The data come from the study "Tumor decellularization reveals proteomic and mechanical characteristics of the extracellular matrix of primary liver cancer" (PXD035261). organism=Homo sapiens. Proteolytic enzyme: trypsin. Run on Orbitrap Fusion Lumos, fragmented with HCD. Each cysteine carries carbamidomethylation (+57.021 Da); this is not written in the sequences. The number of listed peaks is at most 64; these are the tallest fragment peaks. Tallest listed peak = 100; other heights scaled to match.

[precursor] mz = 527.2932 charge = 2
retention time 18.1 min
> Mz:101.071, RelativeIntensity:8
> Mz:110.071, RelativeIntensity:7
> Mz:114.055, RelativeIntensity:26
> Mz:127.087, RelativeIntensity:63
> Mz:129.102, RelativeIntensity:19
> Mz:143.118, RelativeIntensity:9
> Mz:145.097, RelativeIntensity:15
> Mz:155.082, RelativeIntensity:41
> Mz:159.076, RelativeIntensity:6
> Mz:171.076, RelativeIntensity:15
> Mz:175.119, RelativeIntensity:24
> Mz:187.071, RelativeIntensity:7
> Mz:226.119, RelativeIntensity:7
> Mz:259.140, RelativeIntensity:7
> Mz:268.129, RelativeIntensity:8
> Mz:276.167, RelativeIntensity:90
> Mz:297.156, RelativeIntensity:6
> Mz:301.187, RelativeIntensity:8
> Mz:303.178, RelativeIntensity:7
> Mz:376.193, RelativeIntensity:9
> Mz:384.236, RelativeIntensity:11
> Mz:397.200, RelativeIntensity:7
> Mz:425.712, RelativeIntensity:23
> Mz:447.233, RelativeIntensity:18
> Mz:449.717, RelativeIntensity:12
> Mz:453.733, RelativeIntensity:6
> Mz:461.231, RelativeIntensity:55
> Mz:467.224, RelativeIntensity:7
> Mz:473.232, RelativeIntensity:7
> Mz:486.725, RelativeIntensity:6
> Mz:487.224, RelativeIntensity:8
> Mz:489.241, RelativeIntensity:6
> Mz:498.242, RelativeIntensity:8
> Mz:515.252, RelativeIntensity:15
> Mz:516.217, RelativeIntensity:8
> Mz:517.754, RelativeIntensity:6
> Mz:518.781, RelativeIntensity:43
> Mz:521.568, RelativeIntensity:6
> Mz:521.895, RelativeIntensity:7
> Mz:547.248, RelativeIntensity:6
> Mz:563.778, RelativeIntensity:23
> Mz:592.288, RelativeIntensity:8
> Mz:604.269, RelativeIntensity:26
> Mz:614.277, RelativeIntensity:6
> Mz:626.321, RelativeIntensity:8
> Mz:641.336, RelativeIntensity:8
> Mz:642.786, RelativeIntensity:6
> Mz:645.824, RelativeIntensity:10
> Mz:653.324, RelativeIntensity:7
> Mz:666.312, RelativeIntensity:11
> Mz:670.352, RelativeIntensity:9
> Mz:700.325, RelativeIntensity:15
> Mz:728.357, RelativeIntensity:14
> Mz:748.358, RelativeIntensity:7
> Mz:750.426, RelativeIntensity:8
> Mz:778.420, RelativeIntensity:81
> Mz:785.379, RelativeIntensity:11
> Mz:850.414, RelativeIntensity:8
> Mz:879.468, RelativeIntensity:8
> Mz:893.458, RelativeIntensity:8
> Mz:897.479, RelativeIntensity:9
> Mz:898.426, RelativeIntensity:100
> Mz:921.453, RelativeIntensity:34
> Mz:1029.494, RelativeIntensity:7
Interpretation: RVQPPAQ[Deamidated]TR
Probability: 95%
Modified residues: deamidation on Q7
Calculated monoisotopic mass: 1052.5727 Da
Matched intensity: 28%
Protein match: Latent-transforming growth factor beta-binding protein 2 (LTBP2, Q14767)
Residues the ladder does not order: V2-Q3, P4-Q7
Fragment matches: {"y1": 175.119, "y2": 276.167, "y6": 670.352, "y8": 897.479, "b3": 384.236, "b7": 778.420, "b8": 879.468, "y2-NH3": 259.140, "y6-NH3": 653.324, "a7": 750.426, "prec-NH3 2+": 518.781, "immonium Q": 101.071}